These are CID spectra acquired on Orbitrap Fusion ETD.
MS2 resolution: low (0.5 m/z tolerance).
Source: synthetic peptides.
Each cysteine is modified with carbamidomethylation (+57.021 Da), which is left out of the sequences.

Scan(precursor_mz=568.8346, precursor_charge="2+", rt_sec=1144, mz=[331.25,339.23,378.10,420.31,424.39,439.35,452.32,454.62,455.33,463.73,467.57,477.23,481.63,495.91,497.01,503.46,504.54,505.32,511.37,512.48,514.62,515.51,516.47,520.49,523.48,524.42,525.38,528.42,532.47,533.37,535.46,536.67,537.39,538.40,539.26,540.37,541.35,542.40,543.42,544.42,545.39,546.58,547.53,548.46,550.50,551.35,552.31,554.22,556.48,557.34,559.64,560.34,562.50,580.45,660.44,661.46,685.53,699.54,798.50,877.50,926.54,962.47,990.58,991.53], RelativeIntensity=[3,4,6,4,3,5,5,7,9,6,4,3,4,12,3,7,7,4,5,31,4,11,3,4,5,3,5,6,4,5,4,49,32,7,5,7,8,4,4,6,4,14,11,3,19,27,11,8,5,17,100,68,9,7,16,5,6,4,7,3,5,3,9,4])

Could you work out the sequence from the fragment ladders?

A precursor at m/z 568.8346 with charge 2+ means a neutral mass of 1135.655 Da.

Reading the y ions from the C-terminus, with water plus a proton (19.018) as the start:
y? 420.31: +401.29 = residues not identified by this step
y? 557.34: +137.03 = H
y? 685.53: +128.19 = K/Q
y? 798.50: +112.97 = L/I
y? 926.54: +128.04 = K/Q
From the last y ion to the whole peptide (MH+): 210.12 = a gap consistent with L/I + P

The b series is read from the N-terminus and starts from a proton (1.007):
b? 339.23: +338.22 = residues not identified by this step
b? 452.32: +113.09 = L/I
b? 580.45: +128.13 = K/Q
b? 877.50: +297.05 = a gap consistent with C(+57.02) + H
b? 990.58: +113.08 = L/I
Between the last b ion and the whole peptide (MH+ - H2O): 128.07 = K/Q

Across the two ladders, b 877.50 to the complement of y 420.31: 160.14 = C(+57.02)

Putting the steps together: <gap 210.12>(K/Q)L(K/Q)HCL(K/Q). This is not a full sequence. Any L could be I.

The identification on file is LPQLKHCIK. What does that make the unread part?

210.12 Da is LP, whose residues add up to 210.137.
Calculated mass 1135.654 Da; observed 1135.655 Da.

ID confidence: confident, 99%
Marked peaks:
420.31  y3
557.34  y4
685.53  y5
798.50  y6
926.54  y7
512.48  y8^2
339.23  b3
452.32  b4
580.45  b5
877.50  b7
990.58  b8
495.91  b8^2
540.37  y4-NH3
562.50  b5-H2O
699.54  b6-H2O
559.64  parent-H2O^2
991.53  b8+i